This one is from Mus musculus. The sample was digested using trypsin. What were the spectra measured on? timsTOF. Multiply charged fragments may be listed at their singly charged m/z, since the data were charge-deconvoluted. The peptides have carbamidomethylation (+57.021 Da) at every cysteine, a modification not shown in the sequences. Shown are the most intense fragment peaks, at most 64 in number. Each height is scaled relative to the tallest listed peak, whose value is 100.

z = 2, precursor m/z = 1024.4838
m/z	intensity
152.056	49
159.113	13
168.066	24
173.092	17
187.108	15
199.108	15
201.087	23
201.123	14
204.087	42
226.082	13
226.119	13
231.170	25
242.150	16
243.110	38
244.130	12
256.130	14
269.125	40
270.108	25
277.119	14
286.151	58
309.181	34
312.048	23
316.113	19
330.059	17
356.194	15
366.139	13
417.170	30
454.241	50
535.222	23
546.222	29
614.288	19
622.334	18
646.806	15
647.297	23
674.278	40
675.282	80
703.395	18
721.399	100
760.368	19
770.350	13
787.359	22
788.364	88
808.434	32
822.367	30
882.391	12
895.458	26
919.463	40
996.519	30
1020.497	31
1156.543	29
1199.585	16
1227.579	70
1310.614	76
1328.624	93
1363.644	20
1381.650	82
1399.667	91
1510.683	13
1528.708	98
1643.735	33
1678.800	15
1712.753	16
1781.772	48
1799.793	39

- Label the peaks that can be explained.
  231.170,y2
286.151,b2
454.241,b4
622.334,b6
721.399,b7
808.434,b8
895.458,b9
996.519,b10
1156.543,b11
1227.579,b12
614.288,b12^2
1328.624,b13
1399.667,b14
1528.708,b15
1643.735,b16
822.367,b16^2
269.125,b2-NH3
703.395,b7-H2O
1310.614,b13-H2O
1381.650,b14-H2O
1510.683,b15-H2O
1712.753,b17-H2O
1799.793,b18-H2O
1199.585,a12
159.113,VS-CO internal
173.092,AT internal
187.108,VS internal
201.087,AE internal
226.119,ATA-H2O internal
244.130,ATA internal
316.113,AED internal

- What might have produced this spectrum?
  ERPAPAVSSTCATAEDSSVL (99%)

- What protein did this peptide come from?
  Bifunctional glutamate/proline--tRNA ligase (Eprs1, Q8CGC7), residues 734 to 753.

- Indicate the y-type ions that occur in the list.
  y2.

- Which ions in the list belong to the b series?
  b2, b4, b6, b7, b8, b9, b10, b11, b12, b13, b14, b15 and b16.

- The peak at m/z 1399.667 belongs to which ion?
  It is b14 at m/z 1399.667: the first 14 residues (ERPAPAVSSTCATA), charge 1+.